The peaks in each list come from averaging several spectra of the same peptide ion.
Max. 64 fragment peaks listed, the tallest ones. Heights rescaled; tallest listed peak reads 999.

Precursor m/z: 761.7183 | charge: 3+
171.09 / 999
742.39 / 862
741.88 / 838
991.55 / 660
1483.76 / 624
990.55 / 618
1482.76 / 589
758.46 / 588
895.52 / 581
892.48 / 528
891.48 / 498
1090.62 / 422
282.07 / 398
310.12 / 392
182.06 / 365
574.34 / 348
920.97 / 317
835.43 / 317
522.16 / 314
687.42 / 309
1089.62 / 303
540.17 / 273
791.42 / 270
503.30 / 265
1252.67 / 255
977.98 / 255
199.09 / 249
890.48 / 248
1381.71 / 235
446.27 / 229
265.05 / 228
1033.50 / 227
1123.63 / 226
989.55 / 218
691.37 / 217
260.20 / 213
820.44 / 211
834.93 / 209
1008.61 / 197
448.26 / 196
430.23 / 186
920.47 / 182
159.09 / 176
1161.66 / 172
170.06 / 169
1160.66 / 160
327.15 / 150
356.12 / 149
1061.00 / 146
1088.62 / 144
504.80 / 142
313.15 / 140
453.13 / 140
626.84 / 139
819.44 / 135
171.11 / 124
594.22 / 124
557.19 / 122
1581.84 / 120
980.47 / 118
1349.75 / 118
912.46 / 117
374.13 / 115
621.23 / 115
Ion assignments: 260.20 (y2 +LK), 446.27 (y3 +W), 503.30 (y4 +G), 574.34 (y5 +A), 687.42 (y6 +L), 758.46 (y7 +A), 895.52 (y8 +H), 448.26 (y8++), 1008.61 (y9 +I), 504.80 (y9++), 1123.63 (y10 +D), 1252.67 (y11 +E), 626.84 (y11++), 1381.71 (y12 +E), 691.37 (y12++), 1482.76 (y13 +T), 741.88 (y13++), 1581.84 (y14 +V), 791.42 (y14++), 834.93 (y15++ +S), 890.48 (y16-NH3++), 159.09 (imm W), 742.39 (y13++ 13C), 835.43 (y15++ 13C), 1483.76 (y13 13C)
ID: WQDGKSVTEEDIHALAGWLK [high]
PTMs: none
Molecular formula: C103H155N27O32
Monoisotopic mass: 2282.1331 Da

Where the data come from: The sample derives from Escherichia coli. Fragmentation technique: HCD.